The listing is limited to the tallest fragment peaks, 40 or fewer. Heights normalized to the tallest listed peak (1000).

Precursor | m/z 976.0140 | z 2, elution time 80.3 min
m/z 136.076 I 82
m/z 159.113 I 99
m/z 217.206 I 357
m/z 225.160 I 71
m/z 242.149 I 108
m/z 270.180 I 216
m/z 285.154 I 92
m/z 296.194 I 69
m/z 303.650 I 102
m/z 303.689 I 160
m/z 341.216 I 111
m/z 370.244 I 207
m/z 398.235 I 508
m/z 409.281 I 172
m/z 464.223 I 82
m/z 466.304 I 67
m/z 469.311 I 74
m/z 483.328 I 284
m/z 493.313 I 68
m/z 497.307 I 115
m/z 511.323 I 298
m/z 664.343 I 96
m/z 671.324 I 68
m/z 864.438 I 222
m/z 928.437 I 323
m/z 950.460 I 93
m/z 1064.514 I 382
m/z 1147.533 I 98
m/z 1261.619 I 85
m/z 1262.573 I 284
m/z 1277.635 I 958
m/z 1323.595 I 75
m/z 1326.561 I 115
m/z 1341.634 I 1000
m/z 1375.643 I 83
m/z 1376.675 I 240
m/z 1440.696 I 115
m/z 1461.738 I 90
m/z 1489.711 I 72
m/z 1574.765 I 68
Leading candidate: GVLAGIVPTTNPTSTTM[Oxidation]FK (90%)
Modifications: oxidation on M17
Calculated monoisotopic mass: 1950.0132 Da
Precursor error: +0.1 ppm
Intensity explained: 57%
Bond coverage: 6 of 18
Protein match: Aldehyde-alcohol dehydrogenase (adhE, A0AAX1K2M4)
Residues: 116-134
Protein's organism: Streptococcus mutans
Neutral mass: 1950.013 Da
Specificity: one end was not made by the enzyme
Peak assignments:
* 928.437 = y8
* 1341.634 = y12
* 671.324 = y12 2+
* 1440.696 = y13
* 270.180 = b3
* 341.216 = b4
* 398.235 = b5
* 511.323 = b6
* 864.438 = y8-CH4SO
* 1277.635 = y12-CH4SO
* 493.313 = b6-H2O
* 370.244 = a5
* 483.328 = a6
* 242.149 = int LAG

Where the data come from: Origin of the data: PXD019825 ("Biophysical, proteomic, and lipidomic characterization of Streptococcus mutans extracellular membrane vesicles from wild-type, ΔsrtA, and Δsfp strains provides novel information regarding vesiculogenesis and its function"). This sample is of Streptococcus mutans serotype C origin. Proteolysis was carried out with trypsin. Data acquired on Q Exactive HF.